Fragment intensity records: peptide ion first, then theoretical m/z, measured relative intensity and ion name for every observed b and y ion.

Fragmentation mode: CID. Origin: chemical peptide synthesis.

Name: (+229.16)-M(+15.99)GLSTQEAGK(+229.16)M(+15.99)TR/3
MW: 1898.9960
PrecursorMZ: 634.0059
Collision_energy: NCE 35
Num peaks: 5
423.20 999 y3
583.31 333 y8(2+)
762.41 666 y12(2+)
863.45 333 b6
992.49 333 b7

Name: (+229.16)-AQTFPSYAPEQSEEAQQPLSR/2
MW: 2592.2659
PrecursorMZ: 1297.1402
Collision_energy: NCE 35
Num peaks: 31
429.27 160 b2
472.29 100 y4
530.31 250 b3
600.35 40 y5
677.38 500 b4
728.40 40 y6
774.43 40 b5
799.44 230 y7
861.47 120 b6
910.43 20 y16(2+)
928.48 160 y8
958.95 10 y17(2+)
1024.53 320 b7
1032.49 10 y18(2+)
1057.53 50 y9
1095.57 539 b8
1144.56 130 y10
1272.62 100 y11
1321.66 70 b10
1401.66 30 y12
1449.72 50 b11
1498.71 999 y13
1536.75 20 b12
1569.75 410 y14
1665.80 60 b13
1732.81 110 y15
1794.84 90 b14
1819.85 80 y16
1865.88 30 b15
1916.90 839 y17
1993.93 50 b16

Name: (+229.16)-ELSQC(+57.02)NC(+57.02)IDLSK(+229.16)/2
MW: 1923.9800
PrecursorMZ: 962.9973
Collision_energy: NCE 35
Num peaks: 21
359.21 150 b1
376.28 150 y1
463.31 200 y2
472.30 130 b2
559.33 100 b3
576.39 829 y3
687.39 150 b4
691.42 240 y4
783.89 40 y11(2+)
804.50 90 y5
847.42 100 b5
1078.58 120 y7
1121.49 110 b7
1234.58 160 b8
1238.61 170 y8
1349.60 999 b9
1366.67 90 y9
1453.70 250 y10
1462.69 160 b10
1549.72 100 b11
1566.78 180 y11

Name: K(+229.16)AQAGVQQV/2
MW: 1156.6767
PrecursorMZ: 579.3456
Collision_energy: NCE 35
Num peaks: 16
246.14 70 y2
343.21 30 b5(2+)
374.20 110 y3
392.75 150 b6(2+)
429.30 100 b2
456.78 160 b7(2+)
473.27 40 y4
520.81 999 b8(2+)
530.29 210 y5
557.36 539 b3
601.33 100 y6
628.40 90 b4
685.42 60 b5
729.39 40 y7
784.49 500 b6
912.55 280 b7

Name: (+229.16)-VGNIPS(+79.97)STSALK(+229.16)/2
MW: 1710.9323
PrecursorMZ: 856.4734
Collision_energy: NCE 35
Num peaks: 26
329.24 50 b1
376.28 440 y1
386.26 40 b2
489.36 80 y2
500.30 330 b3
501.76 70 y7(2+)
560.40 60 y3
606.83 20 y9(2+)
613.39 999 b4
647.43 80 y4
663.85 10 y10(2+)
692.36 20 y11(2+)
710.44 30 b5
748.48 100 y5
835.51 310 y6
877.44 20 b6
964.47 10 b7
1002.51 300 y7
1065.52 10 b8
1099.56 360 y8
1152.55 10 b9
1212.64 30 y9
1223.59 10 b10
1326.69 10 y10
1336.67 90 b11
1383.71 40 y11

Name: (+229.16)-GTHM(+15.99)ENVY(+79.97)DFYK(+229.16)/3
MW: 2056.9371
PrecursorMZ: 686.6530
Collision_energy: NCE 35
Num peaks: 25
263.15 40 b3(2+)
287.19 20 b1
336.67 80 b4(2+)
343.71 40 y3(2+)
376.28 679 y1
388.24 40 b2
401.19 170 b5(2+)
458.21 809 b6(2+)
507.75 729 b7(2+)
522.74 60 y5(2+)
525.30 320 b3
539.34 999 y2
572.27 210 y6(2+)
629.29 679 y7(2+)
672.33 160 b4
760.31 659 b10(2+)
767.33 100 y9(2+)
801.43 719 y4
835.86 10 y10(2+)
841.84 160 b11(2+)
915.42 140 b6
1014.49 40 b7
1044.46 759 y5
1143.53 140 y6
1257.58 50 y7

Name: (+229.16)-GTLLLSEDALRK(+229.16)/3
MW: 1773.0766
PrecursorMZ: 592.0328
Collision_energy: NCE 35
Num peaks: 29
188.64 10 y1(2+)
266.69 10 y2(2+)
287.19 20 b1
323.23 10 y3(2+)
358.75 999 y4(2+)
376.28 220 y1
388.24 30 b2
416.27 380 y5(2+)
480.79 10 y6(2+)
501.32 110 b3
524.30 50 y7(2+)
532.38 10 y2
580.85 40 y8(2+)
614.41 220 b4
637.39 70 y9(2+)
693.93 80 y10(2+)
699.91 130 b11(2+)
716.50 40 y4
727.49 190 b5
744.45 70 y11(2+)
814.52 100 b6
831.52 10 y5
943.57 100 b7
960.57 10 y6
1047.60 30 y7
1058.59 290 b8
1129.63 30 b9
1160.68 20 y8
1242.71 10 b10

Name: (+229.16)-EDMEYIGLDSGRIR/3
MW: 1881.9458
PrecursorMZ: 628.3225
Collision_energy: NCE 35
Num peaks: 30
222.66 30 y3(2+)
251.17 20 y4(2+)
288.20 60 y2
294.68 999 y5(2+)
352.20 40 y6(2+)
359.21 60 b1
408.74 30 y7(2+)
437.25 130 y8(2+)
444.30 20 y3
474.24 370 b2
493.79 140 y9(2+)
501.33 40 y4
575.32 599 y10(2+)
588.36 260 y5
605.28 150 b3
639.84 30 y11(2+)
703.38 130 y6
705.36 749 y12(2+)
734.32 889 b4
762.88 180 y13(2+)
798.38 629 b12(2+)
816.47 30 y7
854.92 240 b13(2+)
873.49 160 y8
897.39 719 b5
986.57 30 y9
1010.47 150 b6
1067.49 190 b7
1180.58 40 b8
1295.60 300 b9